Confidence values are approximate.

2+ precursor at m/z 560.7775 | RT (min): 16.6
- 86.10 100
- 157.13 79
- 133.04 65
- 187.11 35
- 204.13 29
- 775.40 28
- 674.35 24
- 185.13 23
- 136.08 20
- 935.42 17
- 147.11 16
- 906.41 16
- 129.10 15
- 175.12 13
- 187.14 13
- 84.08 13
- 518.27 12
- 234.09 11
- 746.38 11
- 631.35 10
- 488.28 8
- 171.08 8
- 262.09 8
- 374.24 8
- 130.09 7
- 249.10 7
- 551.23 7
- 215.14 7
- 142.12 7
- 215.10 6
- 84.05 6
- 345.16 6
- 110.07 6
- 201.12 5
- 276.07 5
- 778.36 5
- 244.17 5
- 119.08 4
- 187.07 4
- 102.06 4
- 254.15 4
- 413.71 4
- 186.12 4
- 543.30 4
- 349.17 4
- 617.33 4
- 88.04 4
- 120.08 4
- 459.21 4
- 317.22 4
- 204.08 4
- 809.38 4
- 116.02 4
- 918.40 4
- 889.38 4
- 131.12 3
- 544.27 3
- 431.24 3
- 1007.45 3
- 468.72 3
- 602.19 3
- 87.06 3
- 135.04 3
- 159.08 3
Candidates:
#1 LTC(cam)DLSQQR, 99%
Modified residues: carbamidomethylation on C3
Mass error: +5.5 ppm
Intensity explained: 35%
Observed mass: 1119.540 Da
Matched peaks:
84.05: imm(Q-NH3)
86.10: imm(L/I)
88.04: imm(D)
133.04: imm(C(cam))
175.12: y1
187.14: a2
215.14: b2
431.24: y3
518.27: y4
631.35: y5
746.38: y6
889.38: y7-NH3
906.41: y7
1007.45: y8
Probably mixed in: ALC(cam)TGENGIGK/2 at m/z 560.28, with y1 147.11, b2 185.13, y2 204.13, y3 317.22, b3 345.16, y4 374.24, y5 488.28, y7 674.35, y8 775.40, y9 935.42

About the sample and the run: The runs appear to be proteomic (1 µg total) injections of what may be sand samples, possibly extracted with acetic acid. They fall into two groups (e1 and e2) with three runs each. Digested with trypsin. Note that fragmentation was by HCD.